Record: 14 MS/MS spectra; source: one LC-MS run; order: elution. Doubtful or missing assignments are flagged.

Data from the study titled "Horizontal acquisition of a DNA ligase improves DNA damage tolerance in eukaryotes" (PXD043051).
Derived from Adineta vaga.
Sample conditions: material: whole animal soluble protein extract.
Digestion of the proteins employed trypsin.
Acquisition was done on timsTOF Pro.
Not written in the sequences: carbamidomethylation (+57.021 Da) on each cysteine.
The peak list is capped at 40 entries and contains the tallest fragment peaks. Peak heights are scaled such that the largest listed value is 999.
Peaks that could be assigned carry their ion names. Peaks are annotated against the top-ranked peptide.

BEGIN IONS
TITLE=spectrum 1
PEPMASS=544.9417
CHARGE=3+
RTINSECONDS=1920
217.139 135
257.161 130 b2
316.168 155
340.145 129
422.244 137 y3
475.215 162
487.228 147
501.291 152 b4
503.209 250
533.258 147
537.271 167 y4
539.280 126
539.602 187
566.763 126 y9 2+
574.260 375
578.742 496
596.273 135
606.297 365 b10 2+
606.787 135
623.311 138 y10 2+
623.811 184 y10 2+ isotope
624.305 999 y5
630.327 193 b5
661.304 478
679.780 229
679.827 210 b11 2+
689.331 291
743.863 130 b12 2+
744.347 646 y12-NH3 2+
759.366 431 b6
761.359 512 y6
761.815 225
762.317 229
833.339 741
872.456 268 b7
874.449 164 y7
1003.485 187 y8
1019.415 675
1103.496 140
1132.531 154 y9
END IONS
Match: KQMIEELHSDFQK
Reliability: leaning
Observed mass: 1631.803 Da

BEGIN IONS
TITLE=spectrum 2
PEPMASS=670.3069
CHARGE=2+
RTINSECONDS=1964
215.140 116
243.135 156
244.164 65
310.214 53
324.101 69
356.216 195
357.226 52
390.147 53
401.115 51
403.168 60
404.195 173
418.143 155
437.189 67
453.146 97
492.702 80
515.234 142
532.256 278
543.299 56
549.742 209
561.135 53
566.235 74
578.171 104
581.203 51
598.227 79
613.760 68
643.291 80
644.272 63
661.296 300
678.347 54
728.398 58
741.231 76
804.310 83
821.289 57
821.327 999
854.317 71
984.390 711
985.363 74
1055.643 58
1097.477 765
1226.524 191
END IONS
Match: unassigned
Observed mass: 1338.599 Da

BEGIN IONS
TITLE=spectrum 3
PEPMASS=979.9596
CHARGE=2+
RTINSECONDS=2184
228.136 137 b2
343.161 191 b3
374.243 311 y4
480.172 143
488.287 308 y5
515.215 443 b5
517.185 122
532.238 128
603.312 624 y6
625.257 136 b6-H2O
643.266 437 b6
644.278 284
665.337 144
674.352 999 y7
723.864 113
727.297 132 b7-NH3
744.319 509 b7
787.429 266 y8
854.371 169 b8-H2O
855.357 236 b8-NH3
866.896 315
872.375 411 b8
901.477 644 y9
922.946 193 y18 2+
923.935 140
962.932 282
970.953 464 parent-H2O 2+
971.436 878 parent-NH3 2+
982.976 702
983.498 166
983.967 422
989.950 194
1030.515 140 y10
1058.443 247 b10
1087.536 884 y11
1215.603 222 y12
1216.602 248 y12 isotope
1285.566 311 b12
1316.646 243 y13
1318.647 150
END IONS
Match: NLN(deam)GDQTQGENIADNGGIK
Reliability: fairly confident
Not ruled out: N(deam)LNGDQTQGENIADNGGIK - doubtful
The doubt is over which residue is modified.
Modified residues: deamidation on N3; Mass error: +3.5 ppm; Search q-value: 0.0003; Observed mass: 1957.905 Da

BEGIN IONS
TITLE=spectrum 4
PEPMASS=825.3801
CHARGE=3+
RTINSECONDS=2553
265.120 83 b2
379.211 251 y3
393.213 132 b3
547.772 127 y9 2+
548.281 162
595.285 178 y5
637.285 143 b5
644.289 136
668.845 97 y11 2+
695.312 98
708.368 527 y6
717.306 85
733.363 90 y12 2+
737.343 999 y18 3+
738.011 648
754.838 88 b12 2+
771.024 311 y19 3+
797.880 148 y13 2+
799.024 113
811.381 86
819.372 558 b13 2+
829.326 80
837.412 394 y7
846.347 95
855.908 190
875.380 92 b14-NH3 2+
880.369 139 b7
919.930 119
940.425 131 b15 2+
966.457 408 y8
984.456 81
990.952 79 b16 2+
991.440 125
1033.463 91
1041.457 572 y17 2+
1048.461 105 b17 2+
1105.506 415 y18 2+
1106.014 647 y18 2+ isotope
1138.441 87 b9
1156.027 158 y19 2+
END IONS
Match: YTKDEQDQ(deam)EIEKEELTDGFR
Reliability: confident
Modified residues: deamidation on Q8; Mass error: +2.1 ppm; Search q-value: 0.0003; Observed mass: 2473.118 Da

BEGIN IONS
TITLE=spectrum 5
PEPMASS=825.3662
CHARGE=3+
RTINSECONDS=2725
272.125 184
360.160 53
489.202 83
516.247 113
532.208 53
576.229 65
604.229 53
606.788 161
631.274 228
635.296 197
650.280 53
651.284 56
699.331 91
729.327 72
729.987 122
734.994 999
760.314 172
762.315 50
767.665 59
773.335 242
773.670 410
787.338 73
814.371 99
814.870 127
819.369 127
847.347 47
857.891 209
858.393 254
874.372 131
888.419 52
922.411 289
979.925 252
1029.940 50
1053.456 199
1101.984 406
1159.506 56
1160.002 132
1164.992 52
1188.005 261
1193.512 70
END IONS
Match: no peptide assigned
Observed mass: 2473.077 Da

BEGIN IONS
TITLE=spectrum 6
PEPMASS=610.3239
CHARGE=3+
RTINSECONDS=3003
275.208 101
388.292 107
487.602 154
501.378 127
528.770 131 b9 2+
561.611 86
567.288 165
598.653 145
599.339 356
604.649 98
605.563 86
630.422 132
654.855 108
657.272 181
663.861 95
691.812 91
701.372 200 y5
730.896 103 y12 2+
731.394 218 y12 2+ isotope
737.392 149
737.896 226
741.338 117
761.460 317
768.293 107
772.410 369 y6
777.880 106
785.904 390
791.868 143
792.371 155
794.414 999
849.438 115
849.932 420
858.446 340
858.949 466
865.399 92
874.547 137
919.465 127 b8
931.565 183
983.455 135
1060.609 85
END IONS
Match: FGYHSTILHAFELHR as its M+1 isotope
Reliability: tentative
Observed mass: 1827.950 Da (M+1 peak)

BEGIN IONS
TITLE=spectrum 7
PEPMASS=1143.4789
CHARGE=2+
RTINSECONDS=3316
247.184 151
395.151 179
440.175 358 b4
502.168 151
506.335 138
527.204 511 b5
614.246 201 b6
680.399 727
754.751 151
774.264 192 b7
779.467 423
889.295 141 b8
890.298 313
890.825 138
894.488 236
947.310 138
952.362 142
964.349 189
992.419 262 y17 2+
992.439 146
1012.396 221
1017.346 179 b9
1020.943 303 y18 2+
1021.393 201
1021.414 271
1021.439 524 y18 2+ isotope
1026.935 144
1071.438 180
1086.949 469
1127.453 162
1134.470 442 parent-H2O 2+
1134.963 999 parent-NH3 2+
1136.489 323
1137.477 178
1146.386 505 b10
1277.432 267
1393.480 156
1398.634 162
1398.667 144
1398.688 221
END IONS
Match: NMGHSSCDQEM(ox)TDVT(-h2o)SFITK
Reliability: doubtful
Not ruled out: NMGHSSCDQEM(ox)TDVTSFIT(-h2o)K - doubtful; NMGHSSCDQEM(ox)T(-h2o)DVTSFITK - doubtful; NMGHSSCDQEM(ox)TDVTS(-h2o)FITK - doubtful
The doubt is over which residue is modified.
Observed mass: 2284.943 Da

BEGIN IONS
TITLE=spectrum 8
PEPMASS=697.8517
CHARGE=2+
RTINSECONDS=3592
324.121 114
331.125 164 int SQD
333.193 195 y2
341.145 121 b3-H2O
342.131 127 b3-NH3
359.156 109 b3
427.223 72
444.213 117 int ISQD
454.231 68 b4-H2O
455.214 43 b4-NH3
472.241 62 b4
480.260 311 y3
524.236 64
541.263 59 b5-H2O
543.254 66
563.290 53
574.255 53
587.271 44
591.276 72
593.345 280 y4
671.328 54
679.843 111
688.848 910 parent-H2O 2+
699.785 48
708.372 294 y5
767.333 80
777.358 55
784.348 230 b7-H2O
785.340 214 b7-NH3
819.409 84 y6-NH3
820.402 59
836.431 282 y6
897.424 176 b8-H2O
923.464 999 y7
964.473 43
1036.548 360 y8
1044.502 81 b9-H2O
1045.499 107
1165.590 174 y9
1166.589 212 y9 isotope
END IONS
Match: QTQ(deam)ISQDIFWK
Reliability: fairly confident
Modified residues: deamidation on Q3; Mass error: +0.8 ppm; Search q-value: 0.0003; Observed mass: 1393.689 Da

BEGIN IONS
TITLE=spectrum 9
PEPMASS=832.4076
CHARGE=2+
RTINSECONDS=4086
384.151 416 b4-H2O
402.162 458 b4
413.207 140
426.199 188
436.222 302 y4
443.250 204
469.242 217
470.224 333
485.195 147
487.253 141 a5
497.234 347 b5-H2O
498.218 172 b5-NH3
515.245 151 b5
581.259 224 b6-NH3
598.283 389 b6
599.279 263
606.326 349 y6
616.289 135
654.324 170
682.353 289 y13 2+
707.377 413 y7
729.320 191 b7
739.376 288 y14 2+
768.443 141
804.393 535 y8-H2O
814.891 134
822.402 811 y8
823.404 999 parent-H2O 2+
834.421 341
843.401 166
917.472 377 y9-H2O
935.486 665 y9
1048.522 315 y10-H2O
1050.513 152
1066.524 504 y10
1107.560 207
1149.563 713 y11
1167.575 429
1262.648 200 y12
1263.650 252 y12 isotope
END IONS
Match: ADNTLT(-h2o)MIDTGIGMTK
Reliability: leaning
Not ruled out: ADNTLTMID(-h2o)TGIGMTK - doubtful
The doubt is over which residue is modified.
Observed mass: 1662.801 Da

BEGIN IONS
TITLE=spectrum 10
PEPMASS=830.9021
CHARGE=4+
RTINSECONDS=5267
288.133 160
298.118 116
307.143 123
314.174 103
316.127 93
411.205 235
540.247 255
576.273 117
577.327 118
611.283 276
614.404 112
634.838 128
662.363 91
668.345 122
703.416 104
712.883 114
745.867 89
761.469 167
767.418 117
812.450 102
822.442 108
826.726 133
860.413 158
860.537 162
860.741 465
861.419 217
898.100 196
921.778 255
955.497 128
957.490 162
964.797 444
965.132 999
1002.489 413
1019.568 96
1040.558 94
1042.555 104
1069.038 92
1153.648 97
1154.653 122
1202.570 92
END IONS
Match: no confident match
Observed mass: 3319.579 Da

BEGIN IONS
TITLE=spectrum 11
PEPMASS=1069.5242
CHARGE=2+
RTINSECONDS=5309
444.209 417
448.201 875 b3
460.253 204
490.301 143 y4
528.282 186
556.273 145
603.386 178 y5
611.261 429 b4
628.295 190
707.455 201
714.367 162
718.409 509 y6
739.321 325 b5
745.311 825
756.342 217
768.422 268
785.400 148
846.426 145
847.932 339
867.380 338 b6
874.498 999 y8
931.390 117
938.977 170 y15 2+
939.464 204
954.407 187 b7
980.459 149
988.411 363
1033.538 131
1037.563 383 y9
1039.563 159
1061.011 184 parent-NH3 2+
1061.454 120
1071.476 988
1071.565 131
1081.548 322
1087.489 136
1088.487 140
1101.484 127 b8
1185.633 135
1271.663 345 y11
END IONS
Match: NFWYQQSFYGVDLTTLR
Reliability: confident
Modified residues: none; Mass error: +3.3 ppm; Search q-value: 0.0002; Observed mass: 2137.034 Da; Termini: one end was not made by the enzyme

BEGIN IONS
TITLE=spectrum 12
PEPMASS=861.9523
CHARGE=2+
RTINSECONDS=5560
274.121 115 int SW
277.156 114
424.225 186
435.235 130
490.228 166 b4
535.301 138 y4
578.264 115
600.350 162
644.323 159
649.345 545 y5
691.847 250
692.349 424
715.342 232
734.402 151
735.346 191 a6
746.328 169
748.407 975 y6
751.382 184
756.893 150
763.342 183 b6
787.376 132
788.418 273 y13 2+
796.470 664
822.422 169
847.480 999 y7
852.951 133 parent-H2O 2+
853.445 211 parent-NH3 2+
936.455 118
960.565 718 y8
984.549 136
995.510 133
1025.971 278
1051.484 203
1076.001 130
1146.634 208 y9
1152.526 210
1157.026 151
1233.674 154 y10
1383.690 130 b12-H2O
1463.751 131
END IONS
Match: FINN(deam)SWLVVNNVFR
Reliability: leaning
Not ruled out: FIN(deam)NSWLVVNNVFR - doubtful
The doubt is over which residue is modified.
From protein: Nuclear transport factor 2 (EDS130_LOCUS27772, A0A814ZQG3); Position in protein: 107-120; Observed mass: 1721.890 Da

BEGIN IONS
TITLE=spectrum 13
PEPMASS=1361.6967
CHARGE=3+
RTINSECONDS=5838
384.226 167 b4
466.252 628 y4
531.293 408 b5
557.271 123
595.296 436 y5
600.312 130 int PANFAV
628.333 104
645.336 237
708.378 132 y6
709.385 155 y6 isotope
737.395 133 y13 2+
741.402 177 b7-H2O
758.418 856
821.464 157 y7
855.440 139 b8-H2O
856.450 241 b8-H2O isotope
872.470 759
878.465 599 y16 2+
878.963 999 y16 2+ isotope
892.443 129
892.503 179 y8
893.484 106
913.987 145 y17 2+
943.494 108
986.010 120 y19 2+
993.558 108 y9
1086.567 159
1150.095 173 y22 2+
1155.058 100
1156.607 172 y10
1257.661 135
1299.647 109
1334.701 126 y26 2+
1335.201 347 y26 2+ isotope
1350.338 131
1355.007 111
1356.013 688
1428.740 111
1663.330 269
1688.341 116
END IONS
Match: ALQAFDLNPEEWGVNVQSLSGAPANFAVYTALLEPHGR as its M+1 isotope
Reliability: fairly confident
Modified residues: none; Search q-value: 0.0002; Observed mass: 4082.068 Da (M+1 peak)

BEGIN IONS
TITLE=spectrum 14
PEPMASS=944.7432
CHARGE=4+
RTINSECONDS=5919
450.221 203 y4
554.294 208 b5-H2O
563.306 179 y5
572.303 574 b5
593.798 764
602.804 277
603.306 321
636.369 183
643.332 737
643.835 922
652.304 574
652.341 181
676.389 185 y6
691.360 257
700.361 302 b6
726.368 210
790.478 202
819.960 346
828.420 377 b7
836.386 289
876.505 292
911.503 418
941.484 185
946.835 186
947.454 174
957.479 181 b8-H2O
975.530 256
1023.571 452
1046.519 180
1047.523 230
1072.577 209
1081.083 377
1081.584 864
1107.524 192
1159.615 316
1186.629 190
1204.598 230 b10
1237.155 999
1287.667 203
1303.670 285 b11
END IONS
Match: TQQTIQQFQTVPPQPNQPSPLLQYFSTLLESSK as its M+2 isotope
Reliability: leaning
Not ruled out: TQQTIQQFQTVPPQPN(deam)QPSPLLQYFSTLLESSK as its M+1 isotope - doubtful
Either deamidation, or the instrument picked a heavier isotope.
Observed mass: 3774.944 Da (M+2 peak)